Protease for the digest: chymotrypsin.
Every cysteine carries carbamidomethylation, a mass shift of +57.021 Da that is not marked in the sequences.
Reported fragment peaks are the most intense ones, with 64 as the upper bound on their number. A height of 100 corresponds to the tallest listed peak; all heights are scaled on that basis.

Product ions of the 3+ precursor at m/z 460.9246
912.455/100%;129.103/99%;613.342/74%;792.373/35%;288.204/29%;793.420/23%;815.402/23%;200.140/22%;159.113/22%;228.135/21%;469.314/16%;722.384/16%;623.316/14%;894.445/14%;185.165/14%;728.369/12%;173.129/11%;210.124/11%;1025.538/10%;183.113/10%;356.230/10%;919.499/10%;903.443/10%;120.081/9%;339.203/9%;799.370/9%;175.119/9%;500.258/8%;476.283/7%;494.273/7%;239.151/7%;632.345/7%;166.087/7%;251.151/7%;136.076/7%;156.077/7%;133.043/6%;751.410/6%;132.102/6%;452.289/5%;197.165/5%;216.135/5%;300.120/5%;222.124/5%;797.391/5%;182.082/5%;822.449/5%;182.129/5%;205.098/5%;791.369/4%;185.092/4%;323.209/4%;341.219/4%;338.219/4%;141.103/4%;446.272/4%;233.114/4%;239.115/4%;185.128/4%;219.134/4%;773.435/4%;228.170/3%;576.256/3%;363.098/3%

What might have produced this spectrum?
  KQVIPSDHRSTL | 99%

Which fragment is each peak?
b2-H2O++ = 120.081, y1 = 132.102, b2-H2O = 239.151, internal PSD = 300.120, b3-H2O = 338.219, b3-NH3 = 339.203, internal QVI = 341.219, b3 = 356.230, b4-NH3 = 452.289, b4 = 469.314, y4 = 476.283, y5 = 613.342, y6 = 728.369, y7-H2O = 797.391, y7 = 815.402, y8-H2O = 894.445, y8 = 912.455, y9 = 1025.538

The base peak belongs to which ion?
Assignment for m/z 912.455: y8, i.e. the last 8 residues (PSDHRSTL), charge 1+.

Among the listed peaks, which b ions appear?
b3 and b4.

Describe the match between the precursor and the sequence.
The calculated m/z comes out at 460.9246, for an error of -0.1 ppm.